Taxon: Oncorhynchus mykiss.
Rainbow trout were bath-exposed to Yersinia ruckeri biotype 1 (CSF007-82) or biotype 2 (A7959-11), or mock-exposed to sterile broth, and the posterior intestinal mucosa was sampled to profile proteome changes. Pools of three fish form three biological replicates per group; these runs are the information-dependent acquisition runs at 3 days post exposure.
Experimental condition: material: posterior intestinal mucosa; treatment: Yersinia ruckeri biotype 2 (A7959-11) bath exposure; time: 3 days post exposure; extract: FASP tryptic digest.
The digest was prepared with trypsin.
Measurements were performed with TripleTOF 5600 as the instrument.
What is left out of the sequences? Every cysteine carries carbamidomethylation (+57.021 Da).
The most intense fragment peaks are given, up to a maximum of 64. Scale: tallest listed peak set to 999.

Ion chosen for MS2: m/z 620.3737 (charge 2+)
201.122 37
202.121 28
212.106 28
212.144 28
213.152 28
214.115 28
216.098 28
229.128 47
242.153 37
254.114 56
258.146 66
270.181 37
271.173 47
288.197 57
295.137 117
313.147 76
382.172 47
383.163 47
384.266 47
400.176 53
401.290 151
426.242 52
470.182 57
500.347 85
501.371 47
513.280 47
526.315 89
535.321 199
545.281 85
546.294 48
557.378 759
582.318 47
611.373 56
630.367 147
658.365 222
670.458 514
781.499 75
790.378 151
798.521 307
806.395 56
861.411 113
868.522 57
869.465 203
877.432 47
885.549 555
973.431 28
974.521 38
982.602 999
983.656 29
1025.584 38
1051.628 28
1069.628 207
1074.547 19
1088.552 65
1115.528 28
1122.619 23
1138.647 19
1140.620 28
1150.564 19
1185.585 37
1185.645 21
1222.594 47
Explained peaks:
401.290	y3 +ILR
500.347	y4 +V
557.378	y5 +G
670.458	y6 +I
798.521	y7 +Q
885.549	y8 +S
982.602	y9 +P
1069.628	y10 +S
535.321	y10^2
258.146	b3 +GLS
271.173	y2-NH3
384.266	y3-NH3
781.499	y7-NH3
868.522	y8-NH3
1051.628	y10-H2O
526.315	y10-H2O^2
611.373	prec-H2O^2
201.122	internal LS
216.098	internal SQ
270.181	internal IGV
ID: GLSPSQIGVILR
Match confidence: 99%
Lower-ranked matches: none
Mods: none
Elemental formula: C55H98N16O16
Mass error: -1.5 ppm
Bond coverage: 8 of 11
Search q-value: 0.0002
Precursor neutral mass: 1238.733 Da
Residues the ladder does not order: G1-L2, I10-R12